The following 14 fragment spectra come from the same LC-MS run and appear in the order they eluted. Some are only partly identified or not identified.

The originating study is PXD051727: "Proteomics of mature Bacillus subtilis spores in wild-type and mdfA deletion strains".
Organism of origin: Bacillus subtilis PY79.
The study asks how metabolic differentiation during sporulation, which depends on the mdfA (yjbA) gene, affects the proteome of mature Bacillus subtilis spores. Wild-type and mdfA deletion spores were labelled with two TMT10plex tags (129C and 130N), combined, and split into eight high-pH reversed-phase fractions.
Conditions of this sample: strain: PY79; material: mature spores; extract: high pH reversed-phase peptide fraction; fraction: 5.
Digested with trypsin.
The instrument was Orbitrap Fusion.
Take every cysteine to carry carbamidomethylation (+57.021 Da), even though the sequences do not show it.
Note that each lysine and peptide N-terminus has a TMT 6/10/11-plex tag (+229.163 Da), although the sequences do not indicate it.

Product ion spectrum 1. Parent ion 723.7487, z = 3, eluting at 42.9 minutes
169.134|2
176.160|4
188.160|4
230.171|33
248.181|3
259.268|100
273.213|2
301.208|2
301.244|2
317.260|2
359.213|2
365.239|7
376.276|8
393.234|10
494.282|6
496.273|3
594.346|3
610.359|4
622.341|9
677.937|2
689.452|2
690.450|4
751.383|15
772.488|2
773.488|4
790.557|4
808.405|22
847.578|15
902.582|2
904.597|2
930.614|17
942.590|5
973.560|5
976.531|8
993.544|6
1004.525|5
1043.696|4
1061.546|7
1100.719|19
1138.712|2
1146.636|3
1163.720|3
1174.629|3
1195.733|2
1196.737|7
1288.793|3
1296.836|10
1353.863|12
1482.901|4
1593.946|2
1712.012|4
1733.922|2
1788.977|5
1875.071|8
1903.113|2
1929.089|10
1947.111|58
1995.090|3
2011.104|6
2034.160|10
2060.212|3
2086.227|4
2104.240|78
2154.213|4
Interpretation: YTQEGPVGLM(+15.99)GGKK at M+1 [almost certain]
Mods: oxidation on M10
Calculated monoisotopic mass: 2167.2280 Da
Residues whose order the peaks leave open: P6-V7, G12-K13
Fragment matches: y1 +K (376.276) | y3 +GK (790.557) | y4 +G (847.578) | b1 +Y (393.234) | b2 +T (494.282) | b3 +Q (622.341) | b4 +E (751.383) | b5 +G (808.405) | b7 +PV (1004.525) | b8 +G (1061.546) | b9 +L (1174.629) | y5-CH4SO (930.614) | y6-CH4SO (1043.696) | y7-CH4SO (1100.719) | y9-CH4SO (1296.836) | y10-CH4SO (1353.863) | y11-CH4SO (1482.901) | y13-CH4SO (1712.012) | a1 (365.239) | a3 (594.346) | a7 (976.531) | a9 (1146.636) | whole tag (230.171)

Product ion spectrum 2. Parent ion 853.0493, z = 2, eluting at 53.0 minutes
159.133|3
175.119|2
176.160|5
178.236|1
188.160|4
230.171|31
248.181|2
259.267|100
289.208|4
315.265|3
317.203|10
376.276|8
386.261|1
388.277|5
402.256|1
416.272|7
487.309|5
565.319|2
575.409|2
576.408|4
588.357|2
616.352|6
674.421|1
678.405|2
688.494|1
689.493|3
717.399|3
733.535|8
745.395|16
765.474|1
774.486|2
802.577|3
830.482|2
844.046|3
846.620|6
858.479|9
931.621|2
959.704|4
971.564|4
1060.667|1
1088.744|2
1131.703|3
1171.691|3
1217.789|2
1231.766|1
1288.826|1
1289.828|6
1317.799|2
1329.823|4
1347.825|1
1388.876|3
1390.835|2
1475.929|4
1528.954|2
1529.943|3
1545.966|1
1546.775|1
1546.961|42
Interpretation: SVAEEIIKK at M+1 [almost certain]
Mods: only the fixed ones
Calculated monoisotopic mass: 1703.0802 Da
Residues whose order the peaks leave open: none
Fragment matches: y1 +K (376.276) | y2 +K (733.535) | y3 +I (846.620) | y4 +I (959.704) | y5 +E (1088.744) | y6 +E (1217.789) | y7 +A (1288.826) | b1 +S (317.203) | b2 +V (416.272) | b3 +A (487.309) | b4 +E (616.352) | b5 +E (745.395) | b6 +I (858.479) | b7 +I (971.564) | a1 (289.208) | a2 (388.277) | a4 (588.357) | a5 (717.399) | a6 (830.482) | whole tag (230.171) | y7 13C (1289.828)

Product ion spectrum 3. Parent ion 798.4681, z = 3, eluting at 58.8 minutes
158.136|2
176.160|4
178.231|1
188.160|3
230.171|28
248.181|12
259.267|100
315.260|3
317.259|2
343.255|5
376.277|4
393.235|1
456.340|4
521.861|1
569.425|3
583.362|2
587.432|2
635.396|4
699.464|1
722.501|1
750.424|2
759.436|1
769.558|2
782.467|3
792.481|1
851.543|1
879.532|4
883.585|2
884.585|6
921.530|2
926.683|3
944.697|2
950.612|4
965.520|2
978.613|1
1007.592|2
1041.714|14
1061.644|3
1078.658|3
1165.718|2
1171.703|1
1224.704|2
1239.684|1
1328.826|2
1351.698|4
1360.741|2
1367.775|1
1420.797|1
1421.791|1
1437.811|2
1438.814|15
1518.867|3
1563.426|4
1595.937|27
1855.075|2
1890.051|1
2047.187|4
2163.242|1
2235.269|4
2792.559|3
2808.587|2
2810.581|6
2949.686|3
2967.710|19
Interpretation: LLLKDGTEVSQDKTSA at M+1 [highly likely]
Mods: only the fixed ones
Calculated monoisotopic mass: 2391.3829 Da
Residues whose order the peaks leave open: G6-E8, S10-Q11, K13-A16
Fragment matches: y4 (635.396) | y5 +D (750.424) | y7 +SQ (965.520) | y11 (1351.698) | b1 +L (343.255) | b2 +L (456.340) | b3 +L (569.425) | b4 +K (926.683) | b5 +D (1041.714) | b8 +GTE (1328.826) | a1 (315.260) | whole tag (230.171)

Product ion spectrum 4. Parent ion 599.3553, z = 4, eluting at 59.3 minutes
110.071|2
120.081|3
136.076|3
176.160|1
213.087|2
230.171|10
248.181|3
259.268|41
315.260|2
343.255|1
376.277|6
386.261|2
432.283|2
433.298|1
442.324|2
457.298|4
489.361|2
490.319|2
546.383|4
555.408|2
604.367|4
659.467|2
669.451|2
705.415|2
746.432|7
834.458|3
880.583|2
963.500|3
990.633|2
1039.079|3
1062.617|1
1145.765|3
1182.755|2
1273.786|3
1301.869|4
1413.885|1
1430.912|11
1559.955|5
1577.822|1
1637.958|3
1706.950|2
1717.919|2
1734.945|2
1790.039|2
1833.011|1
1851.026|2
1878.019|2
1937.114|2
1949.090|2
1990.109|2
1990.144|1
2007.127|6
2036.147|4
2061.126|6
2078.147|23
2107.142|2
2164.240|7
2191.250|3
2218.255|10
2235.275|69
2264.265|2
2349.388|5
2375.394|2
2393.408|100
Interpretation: GVAFTEEERKELGLK at M+1 [almost certain]
Mods: only the fixed ones
Calculated monoisotopic mass: 2392.3934 Da
Residues whose order the peaks leave open: G1-V2, K10-E11
Fragment matches: y1 +K (376.277) | y2 +L (489.361) | y3 +G (546.383) | y4 +L (659.467) | y6 +KE (1145.765) | y7 +R (1301.869) | y8 +E (1430.912) | y9 +E (1559.955) | y11 +TE (1790.039) | y12 +F (1937.114) | b2 +GV (386.261) | b3 +A (457.298) | b4 +F (604.367) | b5 +T (705.415) | b6 +E (834.458) | b7 +E (963.500) | b11 (1734.945) | y8-NH3 (1413.885) | y13-H2O (1990.144) | b11-NH3 (1717.919) | a11 (1706.950) | parent (2393.408) | imm F (120.081) | whole tag (230.171)

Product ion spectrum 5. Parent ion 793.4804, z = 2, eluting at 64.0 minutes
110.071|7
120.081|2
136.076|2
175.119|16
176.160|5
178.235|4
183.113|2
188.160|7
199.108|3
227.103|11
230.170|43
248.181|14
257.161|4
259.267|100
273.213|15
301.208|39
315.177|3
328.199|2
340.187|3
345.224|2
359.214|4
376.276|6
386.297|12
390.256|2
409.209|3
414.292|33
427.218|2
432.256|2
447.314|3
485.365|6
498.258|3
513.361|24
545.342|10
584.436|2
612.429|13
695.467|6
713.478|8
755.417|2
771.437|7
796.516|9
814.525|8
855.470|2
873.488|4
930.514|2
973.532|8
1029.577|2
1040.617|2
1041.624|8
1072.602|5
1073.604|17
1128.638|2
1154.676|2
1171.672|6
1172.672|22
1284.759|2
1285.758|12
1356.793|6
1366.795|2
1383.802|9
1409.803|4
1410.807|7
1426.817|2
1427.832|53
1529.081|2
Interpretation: AIVVTTPEISAVR at M+1 [almost certain]
Mods: only the fixed ones
Calculated monoisotopic mass: 1583.9449 Da
Residues whose order the peaks leave open: P7-E8, A11-V12
Fragment matches: y1 +R (175.119) | y3 +AV (345.224) | y4 +S (432.256) | y5 +I (545.342) | y7 +PE (771.437) | y9 +TT (973.532) | y10 +V (1072.602) | y11 +V (1171.672) | y12 +I (1284.759) | b1 +A (301.208) | b2 +I (414.292) | b3 +V (513.361) | b4 +V (612.429) | b5 +T (713.478) | b6 +T (814.525) | b8 +PE (1040.617) | y2-NH3 (257.161) | y3-NH3 (328.199) | b5-H2O (695.467) | b6-H2O (796.516) | a1 (273.213) | a2 (386.297) | a3 (485.365) | a4 (584.436) | internal-PEI (340.187) | internal-PEIS (427.218) | internal-PEISA (498.258) | whole tag (230.170) | b8 13C (1041.624) | y10 13C (1073.604) | y11 13C (1172.672) | y12 13C (1285.758)

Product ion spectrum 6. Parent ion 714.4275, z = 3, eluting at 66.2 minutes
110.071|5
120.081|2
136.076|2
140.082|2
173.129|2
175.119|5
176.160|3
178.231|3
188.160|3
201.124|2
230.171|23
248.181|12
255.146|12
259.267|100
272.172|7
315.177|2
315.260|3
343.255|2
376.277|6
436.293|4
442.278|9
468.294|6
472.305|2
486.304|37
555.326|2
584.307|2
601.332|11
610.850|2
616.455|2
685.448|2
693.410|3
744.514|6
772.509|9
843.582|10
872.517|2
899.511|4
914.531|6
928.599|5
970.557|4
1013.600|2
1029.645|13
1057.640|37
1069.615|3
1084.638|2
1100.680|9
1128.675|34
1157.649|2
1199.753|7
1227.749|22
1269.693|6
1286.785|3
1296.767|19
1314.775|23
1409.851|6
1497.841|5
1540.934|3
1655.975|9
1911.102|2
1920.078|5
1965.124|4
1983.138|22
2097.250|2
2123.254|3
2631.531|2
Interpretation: GKQVGEAVSILN(+0.98)LTPR [almost certain]
Mods: deamidation on N12
Calculated monoisotopic mass: 2140.2621 Da
Residues whose order the peaks leave open: G1-K2, L13-T14
Fragment matches: y1 +R (175.119) | y2 +P (272.172) | y4 +LT (486.304) | y5 +N(+0.98) (601.332) | y8 +SIL (914.531) | y9 +V (1013.600) | y10 +A (1084.638) | y14 (1497.841) | b3 +GKQ (772.509) | b4^2+ +V (436.293) | b5 +G (928.599) | b6 +E (1057.640) | b7 +A (1128.675) | b8 +V (1227.749) | b9 +S (1314.775) | b12 +ILN(+0.98) (1655.975) | y2-NH3 (255.146) | y4-H2O (468.294) | y5-NH3 (584.307) | b9-H2O (1296.767) | b10-H2O (1409.851) | a2 (616.455) | a3 (744.514) | a6 (1029.645) | a7 (1100.680) | a8 (1199.753) | a9 (1286.785) | internal-SI-CO (173.129) | internal-SI (201.124) | whole tag (230.171)

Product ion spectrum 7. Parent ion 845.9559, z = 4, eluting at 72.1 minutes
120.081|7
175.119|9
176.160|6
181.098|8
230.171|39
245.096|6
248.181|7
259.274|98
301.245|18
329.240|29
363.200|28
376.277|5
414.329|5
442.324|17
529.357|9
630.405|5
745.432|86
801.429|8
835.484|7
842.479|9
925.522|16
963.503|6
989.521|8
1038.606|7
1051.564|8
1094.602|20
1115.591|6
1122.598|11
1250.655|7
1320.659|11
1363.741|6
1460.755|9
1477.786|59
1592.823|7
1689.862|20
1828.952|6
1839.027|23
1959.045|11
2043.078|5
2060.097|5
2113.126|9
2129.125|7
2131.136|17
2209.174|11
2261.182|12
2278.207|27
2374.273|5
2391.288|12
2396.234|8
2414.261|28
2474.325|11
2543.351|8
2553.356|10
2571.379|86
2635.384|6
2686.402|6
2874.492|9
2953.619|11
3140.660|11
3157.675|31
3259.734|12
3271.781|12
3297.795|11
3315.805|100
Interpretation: VISTDPM(+15.99)IFATIRPN(+0.98)NIQASEKDTSR at M+1 [highly likely]
Mods: oxidation on M7 and deamidation on N15
Calculated monoisotopic mass: 3378.7859 Da
Residues whose order the peaks leave open: I12-R13, S20-E21, K22-D23, T24-S25
Fragment matches: y1 +R (175.119) | y3 +TS (363.200) | y5 +KD (835.484) | y7 +SE (1051.564) | y8 +A (1122.598) | y9 +Q (1250.655) | y10 +I (1363.741) | y11 +N (1477.786) | y12 +N(+0.98) (1592.823) | y13 +P (1689.862) | y15 +IR (1959.045) | y16 +T (2060.097) | y17 +A (2131.136) | y18 +F (2278.207) | y19 +I (2391.288) | y21 +PM(+15.99) (2635.384) | b1 +V (329.240) | b2 +I (442.324) | b3 +S (529.357) | b4 +T (630.405) | b5 +D (745.432) | b6 +P (842.479) | b7 +M(+15.99) (989.521) | y11-NH3 (1460.755) | y14-NH3 (1828.952) | y16-NH3 (2043.078) | y18-NH3 (2261.182) | y19-NH3 (2374.273) | y20-CH4SO (2474.325) | y21-CH4SO (2571.379) | y22-CH4SO (2686.402) | y24-CH4SO (2874.492) | b7-CH4SO (925.522) | b8-CH4SO (1038.606) | b15-CH4SO (1839.027) | b17-NH3 (2113.126) | b23-CH4SO (2953.619) | a1 (301.245) | a2 (414.329) | internal-PM(+15.99) (245.096) | imm F (120.081) | whole tag (230.171)

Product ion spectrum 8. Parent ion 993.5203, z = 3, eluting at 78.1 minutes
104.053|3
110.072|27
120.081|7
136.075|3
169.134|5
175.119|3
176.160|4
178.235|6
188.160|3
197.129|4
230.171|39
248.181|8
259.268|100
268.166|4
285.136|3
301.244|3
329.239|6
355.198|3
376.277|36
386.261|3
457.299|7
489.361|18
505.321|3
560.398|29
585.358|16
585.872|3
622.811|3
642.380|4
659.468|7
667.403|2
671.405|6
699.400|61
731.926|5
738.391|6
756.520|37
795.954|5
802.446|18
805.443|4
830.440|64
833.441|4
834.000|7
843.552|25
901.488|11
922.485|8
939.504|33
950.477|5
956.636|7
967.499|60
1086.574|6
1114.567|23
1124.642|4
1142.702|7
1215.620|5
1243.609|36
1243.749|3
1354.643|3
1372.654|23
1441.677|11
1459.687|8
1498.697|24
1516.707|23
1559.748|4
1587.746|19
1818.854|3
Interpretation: VGAQNMHFEESGAFTGEISPVALK at M+1 [almost certain]
Mods: only the fixed ones
Calculated monoisotopic mass: 2976.5421 Da
Residues whose order the peaks leave open: G16-E17
Fragment matches: y1 +K (376.277) | y2 +L (489.361) | y3 +A (560.398) | y4 +V (659.468) | y5 +P (756.520) | y6 +S (843.552) | y7 +I (956.636) | y9 +GE (1142.702) | y10 +T (1243.749) | b1 +V (329.239) | b2 +G (386.261) | b3 +A (457.299) | b4 +Q (585.358) | b5 +N (699.400) | b6 +M (830.440) | b7 +H (967.499) | b8 +F (1114.567) | b9 +E (1243.609) | b10 +E (1372.654) | b11 +S (1459.687) | b12 +G (1516.707) | b13 +A (1587.746) | b7-NH3 (950.477) | b10-H2O (1354.643) | b11-H2O (1441.677) | b12-H2O (1498.697) | a1 (301.244) | a5 (671.405) | a6 (802.446) | a7 (939.504) | a8 (1086.574) | a9 (1215.620) | a13 (1559.748) | internal-PV-CO (169.134) | internal-PV (197.129) | internal-PVA (268.166) | internal-HF (285.136) | internal-SPVA (355.198) | imm M (104.053) | imm H (110.072) | imm F (120.081) | whole tag (230.171)

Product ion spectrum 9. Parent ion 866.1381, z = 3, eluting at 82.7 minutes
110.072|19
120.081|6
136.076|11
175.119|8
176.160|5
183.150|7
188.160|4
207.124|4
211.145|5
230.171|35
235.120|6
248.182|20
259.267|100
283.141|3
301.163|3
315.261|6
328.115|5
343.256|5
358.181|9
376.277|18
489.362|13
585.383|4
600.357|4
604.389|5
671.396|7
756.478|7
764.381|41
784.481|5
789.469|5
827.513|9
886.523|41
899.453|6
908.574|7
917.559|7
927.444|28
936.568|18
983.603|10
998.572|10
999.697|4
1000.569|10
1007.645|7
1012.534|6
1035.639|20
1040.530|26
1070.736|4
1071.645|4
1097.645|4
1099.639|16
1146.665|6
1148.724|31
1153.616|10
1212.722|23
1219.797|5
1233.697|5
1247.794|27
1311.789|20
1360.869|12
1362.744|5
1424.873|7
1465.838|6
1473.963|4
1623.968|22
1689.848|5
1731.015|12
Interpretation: SFGQDYIIPIM(+15.99)AQPGQDLK at M+1 [almost certain]
Mods: oxidation on M11
Calculated monoisotopic mass: 2594.3820 Da
Residues whose order the peaks leave open: S1-D5, P9-Q13, G15-Q16
Fragment matches: y1 +K (376.277) | y2 +L (489.362) | y3 +D (604.389) | y5 +GQ (789.469) | y6 +P (886.523) | b5 (764.381) | b6 +Y (927.444) | b7 +I (1040.530) | b8 +I (1153.616) | a6 (899.453) | a7 (1012.534) | internal-QPG (283.141) | internal-PIM(+15.99) (358.181) | imm F (120.081) | imm Y (136.076) | whole tag (230.171)

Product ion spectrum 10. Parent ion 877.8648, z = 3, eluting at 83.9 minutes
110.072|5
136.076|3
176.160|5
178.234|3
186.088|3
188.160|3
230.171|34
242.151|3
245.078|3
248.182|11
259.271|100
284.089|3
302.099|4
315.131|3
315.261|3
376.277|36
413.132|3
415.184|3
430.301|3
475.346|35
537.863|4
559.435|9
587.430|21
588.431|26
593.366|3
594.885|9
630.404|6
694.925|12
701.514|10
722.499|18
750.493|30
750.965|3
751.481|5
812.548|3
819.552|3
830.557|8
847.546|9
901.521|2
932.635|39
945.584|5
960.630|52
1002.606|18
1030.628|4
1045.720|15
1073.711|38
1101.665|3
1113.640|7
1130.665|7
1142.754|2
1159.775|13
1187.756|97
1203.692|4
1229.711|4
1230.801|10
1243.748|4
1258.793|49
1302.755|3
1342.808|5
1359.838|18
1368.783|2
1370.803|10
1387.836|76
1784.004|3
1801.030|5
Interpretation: KYPLLNAEIQGDELIVK at M+1 [almost certain]
Mods: only the fixed ones
Calculated monoisotopic mass: 2629.5663 Da
Residues whose order the peaks leave open: none
Fragment matches: y1 +K (376.277) | y2 +V (475.346) | y3 +I (588.431) | y4 +L (701.514) | y5 +E (830.557) | y6 +D (945.584) | y7 +G (1002.606) | y8 +Q (1130.665) | y9 +I (1243.748) | b1 +K (587.430) | b2 +Y (750.493) | b3 +P (847.546) | b4 +L (960.630) | b5 +L (1073.711) | b6 +N (1187.756) | b7 +A (1258.793) | b8 +E (1387.836) | b9^2+ +I (750.965) | b12 +QGD (1801.030) | y5-H2O (812.548) | y8-NH3 (1113.640) | b8-NH3 (1370.803) | a1 (559.435) | a2 (722.499) | a3 (819.552) | a4 (932.635) | a5 (1045.720) | a7 (1230.801) | a8 (1359.838) | internal-NA (186.088) | internal-IQ (242.151) | internal-DE (245.078) | internal-GDE-H2O (284.089) | internal-GDE (302.099) | internal-NAE (315.131) | internal-GDEL (415.184) | imm Y (136.076) | whole tag (230.171)

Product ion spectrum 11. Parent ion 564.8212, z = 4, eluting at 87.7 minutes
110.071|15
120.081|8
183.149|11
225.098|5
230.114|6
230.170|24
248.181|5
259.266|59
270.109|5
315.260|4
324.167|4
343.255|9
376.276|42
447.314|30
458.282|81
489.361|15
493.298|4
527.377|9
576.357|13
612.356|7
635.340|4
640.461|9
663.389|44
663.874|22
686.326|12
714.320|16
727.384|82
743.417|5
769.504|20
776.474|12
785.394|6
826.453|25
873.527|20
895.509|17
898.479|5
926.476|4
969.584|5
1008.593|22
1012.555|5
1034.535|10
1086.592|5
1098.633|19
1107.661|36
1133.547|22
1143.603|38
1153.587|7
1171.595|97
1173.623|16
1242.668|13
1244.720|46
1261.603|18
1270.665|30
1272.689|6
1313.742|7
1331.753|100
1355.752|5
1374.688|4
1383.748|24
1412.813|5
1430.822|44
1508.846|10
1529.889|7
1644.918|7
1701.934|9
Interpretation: no reliable match

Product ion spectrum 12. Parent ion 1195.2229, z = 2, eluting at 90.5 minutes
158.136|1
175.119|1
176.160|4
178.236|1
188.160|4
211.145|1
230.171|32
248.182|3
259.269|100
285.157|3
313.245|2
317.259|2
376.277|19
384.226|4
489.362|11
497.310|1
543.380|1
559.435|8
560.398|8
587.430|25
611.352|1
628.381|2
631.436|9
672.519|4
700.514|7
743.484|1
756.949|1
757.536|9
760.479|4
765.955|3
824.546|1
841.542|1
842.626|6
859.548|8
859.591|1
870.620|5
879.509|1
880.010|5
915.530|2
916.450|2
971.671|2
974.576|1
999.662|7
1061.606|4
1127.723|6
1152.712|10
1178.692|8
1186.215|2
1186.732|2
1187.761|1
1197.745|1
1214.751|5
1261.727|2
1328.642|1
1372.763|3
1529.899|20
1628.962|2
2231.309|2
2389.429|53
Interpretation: KIGIEQSLSDVEAALK at M+1 [almost certain]
Mods: only the fixed ones
Calculated monoisotopic mass: 2387.4244 Da
Residues whose order the peaks leave open: none
Fragment matches: y1 +K (376.277) | y2 +L (489.362) | y3 +A (560.398) | y4 +A (631.436) | y5 +E (760.479) | y6 +V (859.548) | y7 +D (974.576) | y8 +S (1061.606) | y10 +SL (1261.727) | b1 +K (587.430) | b2 +I (700.514) | b3 +G (757.536) | b4 +I (870.620) | b5 +E (999.662) | b6 +Q (1127.723) | b7 +S (1214.751) | b10 +LSD (1529.899) | b11 +V (1628.962) | b12^2+ +E (879.509) | y6-H2O (841.542) | y11-NH3 (1372.763) | a1 (559.435) | a2 (672.519) | a4 (842.626) | a5 (971.671) | parent-NH3^2+ (1186.215) | whole tag (230.171) | b12^2+ 13C (880.010)

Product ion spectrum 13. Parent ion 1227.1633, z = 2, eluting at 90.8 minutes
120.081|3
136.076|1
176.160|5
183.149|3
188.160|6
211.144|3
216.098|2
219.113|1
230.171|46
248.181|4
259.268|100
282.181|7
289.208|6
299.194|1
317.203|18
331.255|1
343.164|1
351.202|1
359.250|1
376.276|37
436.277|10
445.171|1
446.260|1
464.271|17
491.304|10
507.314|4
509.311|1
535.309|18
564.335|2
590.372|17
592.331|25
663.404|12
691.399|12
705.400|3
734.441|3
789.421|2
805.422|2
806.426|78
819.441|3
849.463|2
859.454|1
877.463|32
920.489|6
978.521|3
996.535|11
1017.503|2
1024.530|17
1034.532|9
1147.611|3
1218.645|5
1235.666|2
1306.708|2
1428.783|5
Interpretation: SFAGVDAFPIALNTNDVDK at M+1 [almost certain]
Mods: only the fixed ones
Calculated monoisotopic mass: 2451.3051 Da
Residues whose order the peaks leave open: P9-I10
Fragment matches: y1 +K (376.276) | y2 +D (491.304) | y3 +V (590.372) | y4 +D (705.400) | y5 +N (819.441) | y6 +T (920.489) | y7 +N (1034.532) | y8 +L (1147.611) | y9 +A (1218.645) | y11 +PI (1428.783) | b1 +S (317.203) | b2 +F (464.271) | b3 +A (535.309) | b4 +G (592.331) | b5 +V (691.399) | b6 +D (806.426) | b7 +A (877.463) | b8 +F (1024.530) | y1-NH3 (359.250) | y7-NH3 (1017.503) | b2-H2O (446.260) | b7-H2O (859.454) | a1 (289.208) | a2 (436.277) | a3 (507.314) | a4 (564.335) | a5 (663.404) | a7 (849.463) | a8 (996.535) | internal-PI-CO (183.149) | internal-PI (211.144) | internal-NT (216.098) | internal-FA (219.113) | internal-PIA (282.181) | internal-AGVD (343.164) | internal-NTND (445.171) | internal-PIALN (509.311) | imm F (120.081) | whole tag (230.171)

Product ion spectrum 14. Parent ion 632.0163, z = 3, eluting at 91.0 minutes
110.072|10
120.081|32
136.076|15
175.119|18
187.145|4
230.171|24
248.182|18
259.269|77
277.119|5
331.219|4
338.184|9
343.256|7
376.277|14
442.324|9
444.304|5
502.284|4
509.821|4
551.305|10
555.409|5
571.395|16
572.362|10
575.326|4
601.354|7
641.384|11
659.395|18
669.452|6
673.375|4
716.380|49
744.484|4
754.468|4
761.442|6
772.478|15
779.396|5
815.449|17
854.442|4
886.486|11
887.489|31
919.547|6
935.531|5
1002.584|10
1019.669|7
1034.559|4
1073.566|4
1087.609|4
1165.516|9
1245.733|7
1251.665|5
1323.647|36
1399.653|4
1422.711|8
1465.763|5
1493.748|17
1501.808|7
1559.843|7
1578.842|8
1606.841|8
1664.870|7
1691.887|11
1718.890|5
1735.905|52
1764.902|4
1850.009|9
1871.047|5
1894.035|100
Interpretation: YGTPLYVYDVALIR + a sodium ion in place of a proton (+21.982 Da) (site open) [highly likely]
Fragment matches: y1 +R (175.119) | y5 (571.395) | y13 (1501.808) | b3 +YGT (551.305) | b5 +PL (761.442) | b9 (1323.647) | b10 +V (1422.711) | b11 +A (1493.748) | b12 +L (1606.841) | y7-NH3 (854.442) | a11 (1465.763) | a12 (1578.842) | parent (1894.035) | imm Y (136.076) | whole tag (230.171)